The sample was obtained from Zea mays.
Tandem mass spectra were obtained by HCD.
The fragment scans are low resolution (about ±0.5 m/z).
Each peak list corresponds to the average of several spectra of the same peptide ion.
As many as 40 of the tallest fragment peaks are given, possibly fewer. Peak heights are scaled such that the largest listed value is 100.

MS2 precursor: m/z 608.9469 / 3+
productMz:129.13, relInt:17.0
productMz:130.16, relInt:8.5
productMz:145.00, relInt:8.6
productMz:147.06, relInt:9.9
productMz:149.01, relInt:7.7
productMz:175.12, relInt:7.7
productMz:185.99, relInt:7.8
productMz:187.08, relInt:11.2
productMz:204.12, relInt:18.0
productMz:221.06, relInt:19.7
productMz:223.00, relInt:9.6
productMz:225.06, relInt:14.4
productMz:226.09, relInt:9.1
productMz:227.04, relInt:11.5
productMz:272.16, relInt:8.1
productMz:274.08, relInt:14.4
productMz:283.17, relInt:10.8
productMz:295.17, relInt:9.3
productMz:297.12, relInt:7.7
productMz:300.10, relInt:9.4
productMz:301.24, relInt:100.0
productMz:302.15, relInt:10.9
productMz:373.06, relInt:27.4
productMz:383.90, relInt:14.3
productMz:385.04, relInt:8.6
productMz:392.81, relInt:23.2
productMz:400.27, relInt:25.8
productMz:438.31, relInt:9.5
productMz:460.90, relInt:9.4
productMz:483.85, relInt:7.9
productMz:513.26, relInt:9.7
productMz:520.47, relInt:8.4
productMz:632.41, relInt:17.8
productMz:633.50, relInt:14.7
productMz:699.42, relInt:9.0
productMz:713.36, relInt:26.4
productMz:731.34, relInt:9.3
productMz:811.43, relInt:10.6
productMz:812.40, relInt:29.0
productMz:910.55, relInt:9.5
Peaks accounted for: 147.06 = y1 +K | 204.12 = y2 +G | 301.24 = y3 +P | 513.26 = y5 +LV | 699.42 = y7 +GE | 731.34 = b7 | 129.13 = y1-H2O | 187.08 = y2-NH3 | 812.40 = b8-H2O | 283.17 = b3-H2O or y3-H2O | 400.27 = y4 or b4 | 811.43 = b15++ or y15-H2O++
Best candidate: KGDVESDVES(+79.97)GELVPGK
P(correct): 0.60
Other contenders: KGDVES(+79.97)DVESGELVPGK - 0.40